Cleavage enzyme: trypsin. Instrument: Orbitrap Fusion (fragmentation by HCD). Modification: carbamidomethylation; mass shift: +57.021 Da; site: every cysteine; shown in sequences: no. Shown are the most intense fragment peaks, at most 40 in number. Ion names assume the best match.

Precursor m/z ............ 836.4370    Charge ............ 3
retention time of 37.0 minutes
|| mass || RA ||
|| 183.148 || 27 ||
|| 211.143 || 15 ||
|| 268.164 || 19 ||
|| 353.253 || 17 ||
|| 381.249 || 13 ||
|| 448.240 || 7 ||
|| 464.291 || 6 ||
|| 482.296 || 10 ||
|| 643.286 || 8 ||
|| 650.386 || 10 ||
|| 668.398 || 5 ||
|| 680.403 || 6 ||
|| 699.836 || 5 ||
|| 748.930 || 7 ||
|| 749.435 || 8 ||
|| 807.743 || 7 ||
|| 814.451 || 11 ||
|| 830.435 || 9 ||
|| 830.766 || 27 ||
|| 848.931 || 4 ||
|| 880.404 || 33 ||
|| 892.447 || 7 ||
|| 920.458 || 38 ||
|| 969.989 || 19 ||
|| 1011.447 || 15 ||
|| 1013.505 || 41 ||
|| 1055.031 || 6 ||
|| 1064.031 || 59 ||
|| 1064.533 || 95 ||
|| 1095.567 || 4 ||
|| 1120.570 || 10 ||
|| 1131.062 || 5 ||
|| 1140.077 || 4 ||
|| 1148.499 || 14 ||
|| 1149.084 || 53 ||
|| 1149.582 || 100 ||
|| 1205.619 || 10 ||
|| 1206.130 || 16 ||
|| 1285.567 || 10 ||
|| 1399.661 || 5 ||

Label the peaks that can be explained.
448.240 → y4
880.404 → y8
1011.447 → y9 +M
1148.499 → y10 +H
1285.567 → y11 +H
643.286 → y11²⁺
920.458 → y17²⁺
969.989 → y18²⁺ +V
1013.505 → y19²⁺ +S
1064.031 → y20²⁺ +T
1120.570 → y21²⁺ +L
1149.084 → y22²⁺ +G
1205.619 → y23²⁺ +L
211.143 → b2 +PL
268.164 → b3 +G
381.249 → b4 +L
482.296 → b5 +T
668.398 → b7 +SV
680.403 → b14²⁺
748.930 → b15²⁺ +H
814.451 → b16²⁺ +M
1055.031 → y20-H2O²⁺
1140.077 → y22-H2O²⁺
464.291 → b5-H2O
650.386 → b7-H2O
183.148 → a2
353.253 → a4
830.435 → p-H2O³⁺
830.766 → p-NH3³⁺
749.435 → b15²⁺+i
1064.533 → y20²⁺+i
1149.582 → y22²⁺+i
1206.130 → y23²⁺+i

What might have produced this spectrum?
PLGLTSVGSVVVIHHMPGYDEATK
Confidence in the match: confident, 99%

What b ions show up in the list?
b2, b3, b4, b5, b7, b14, b15 and b16.

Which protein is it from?
Carboxymethylenebutenolidase (clcD2, A0A0D8FRK6), residues 28 to 51.

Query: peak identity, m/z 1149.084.
That's y22²⁺ at m/z 1149.084, in other words the last 22 residues (GLTSVGSVVVIHHMPGYDEATK), charge 2+.

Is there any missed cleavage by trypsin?
Count: 0.